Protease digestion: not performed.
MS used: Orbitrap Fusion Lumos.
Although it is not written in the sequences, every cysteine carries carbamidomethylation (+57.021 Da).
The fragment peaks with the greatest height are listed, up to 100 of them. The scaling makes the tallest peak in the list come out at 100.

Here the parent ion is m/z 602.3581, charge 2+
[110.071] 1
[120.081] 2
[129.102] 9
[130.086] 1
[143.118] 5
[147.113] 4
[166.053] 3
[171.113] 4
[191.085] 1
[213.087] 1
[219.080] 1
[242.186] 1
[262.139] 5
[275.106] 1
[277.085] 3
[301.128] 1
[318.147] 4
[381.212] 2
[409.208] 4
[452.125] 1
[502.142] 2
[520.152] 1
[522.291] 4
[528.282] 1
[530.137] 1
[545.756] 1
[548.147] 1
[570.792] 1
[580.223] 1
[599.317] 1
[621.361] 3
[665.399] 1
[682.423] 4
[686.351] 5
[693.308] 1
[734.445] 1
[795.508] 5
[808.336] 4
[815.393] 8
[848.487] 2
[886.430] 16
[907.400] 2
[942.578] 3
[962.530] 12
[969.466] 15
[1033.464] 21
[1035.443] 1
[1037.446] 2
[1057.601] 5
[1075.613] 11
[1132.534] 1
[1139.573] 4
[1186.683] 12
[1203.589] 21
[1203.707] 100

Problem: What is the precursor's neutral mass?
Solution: 1202.702 Da, found by subtracting 1.00728 from the m/z and multiplying the difference by 2.

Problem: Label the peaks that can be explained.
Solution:
m/z 147.113: y1 +K
m/z 262.139: y2 +D
m/z 409.208: y3 +F
m/z 522.291: y4 +L
m/z 621.361: y5 +V
m/z 734.445: y6 +L
m/z 848.487: y7 +N
m/z 962.530: y8 +N
m/z 1075.613: y9 +L
m/z 242.186: b2 +KL
m/z 682.423: b6
m/z 795.508: b7 +L
m/z 942.578: b8 +F
m/z 1057.601: b9 +D
m/z 129.102: y1-H2O
m/z 130.086: y1-NH3
m/z 665.399: b6-NH3
m/z 1203.707: precursor
m/z 120.081: imm(F)

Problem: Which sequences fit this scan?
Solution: KLNNLVLFDK [very strong]
Further peaks fit a co-eluting peptide: AVM(ox)AESAFSFK/2 at m/z 602.29, with b2 171.113, b3 318.147, y3 381.212, y4 528.282, y5 599.317, y6 686.351, y7 815.393, y8 886.430, y9 1033.464, y10 1132.534